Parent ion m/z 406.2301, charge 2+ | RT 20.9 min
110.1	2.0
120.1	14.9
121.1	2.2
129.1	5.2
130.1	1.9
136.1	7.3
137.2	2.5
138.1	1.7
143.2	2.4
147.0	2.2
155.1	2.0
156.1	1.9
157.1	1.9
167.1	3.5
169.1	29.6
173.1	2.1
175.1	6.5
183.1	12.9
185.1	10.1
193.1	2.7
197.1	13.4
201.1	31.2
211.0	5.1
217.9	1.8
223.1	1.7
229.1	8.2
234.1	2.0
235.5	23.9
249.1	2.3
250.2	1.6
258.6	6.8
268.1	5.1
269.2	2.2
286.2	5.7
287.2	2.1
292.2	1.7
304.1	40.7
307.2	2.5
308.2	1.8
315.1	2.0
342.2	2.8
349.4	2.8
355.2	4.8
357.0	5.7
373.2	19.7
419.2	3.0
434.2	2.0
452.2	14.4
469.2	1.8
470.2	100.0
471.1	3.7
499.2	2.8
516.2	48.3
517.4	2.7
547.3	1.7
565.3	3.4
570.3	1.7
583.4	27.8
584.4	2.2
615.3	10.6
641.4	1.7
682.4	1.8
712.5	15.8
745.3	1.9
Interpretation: EVLPSTR(+10.01)
Estimated confidence: secure
Runners-up: nothing close
PTMs: a heavy SILAC label on R7
Precursor error: -2.3 ppm
Bonds covered: 5 of 6
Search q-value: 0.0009
From protein: Staphylococcal nuclease domain-containing protein 1 (SND1, Q7KZF4)
Residues: 770-776
Species: Homo sapiens
Observed mass: 810.446 Da
Matched peaks:
110.1	2.0 <unknown>
120.1	14.9 <unknown>
121.1	2.2 <unknown>
129.1	5.2 <unknown>
130.1	1.9 <unknown>
136.1	7.3 <unknown>
137.2	2.5 <unknown>
138.1	1.7 <unknown>
143.2	2.4 <unknown>
147.0	2.2 <unknown>
155.1	2.0 <unknown>
156.1	1.9 <unknown>
157.1	1.9 <unknown>
167.1	3.5 <y1-H2O>
169.1	29.6 <unknown>
173.1	2.1 <unknown>
175.1	6.5 <unknown>
183.1	12.9 <unknown>
185.1	10.1 <y1>
193.1	2.7 <unknown>
197.1	13.4 <unknown>
201.1	31.2 <a2>
211.0	5.1 <b2-H2O>
217.9	1.8 <unknown>
223.1	1.7 <unknown>
229.1	8.2 <b2>
234.1	2.0 <unknown>
235.5	23.9 <y4²⁺>
249.1	2.3 <unknown>
250.2	1.6 <unknown>
258.6	6.8 <unknown>
268.1	5.1 <y2-H2O>
269.2	2.2 <unknown>
286.2	5.7 <y2>
287.2	2.1 <unknown>
292.2	1.7 <unknown>
304.1	40.7 <unknown>
307.2	2.5 <unknown>
308.2	1.8 <unknown>
315.1	2.0 <unknown>
342.2	2.8 <b3>
349.4	2.8 <unknown>
355.2	4.8 <y3-H2O>
357.0	5.7 <unknown>
373.2	19.7 <y3>
419.2	3.0 <unknown>
434.2	2.0 <unknown>
452.2	14.4 <y4-H2O>
469.2	1.8 <unknown>
470.2	100.0 <y4>
471.1	3.7 <y4+i>
499.2	2.8 <unknown>
516.2	48.3 <unknown>
517.4	2.7 <unknown>
547.3	1.7 <unknown>
565.3	3.4 <y5-H2O>
570.3	1.7 <unknown>
583.4	27.8 <y5>
584.4	2.2 <y5+i>
615.3	10.6 <unknown>
641.4	1.7 <unknown>
682.4	1.8 <unknown>
712.5	15.8 <unknown>
745.3	1.9 <unknown>

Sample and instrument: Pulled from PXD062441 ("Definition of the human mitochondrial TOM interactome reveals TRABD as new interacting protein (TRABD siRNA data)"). The material is from Homo sapiens. Conditions of this sample: strain: HEK293 Flp-In T-REx; material: whole cell lysate; medium: SILAC DMEM high glucose with 10% dialyzed FBS; time: 72 h after siRNA transfection; silac mix: TRABD siRNA versus non-targeting siRNA. The protease used was trypsin. Fragmentation was carried out by HCD, with Orbitrap Ascend as the instrument. MS2 resolution: low (0.5 m/z tolerance).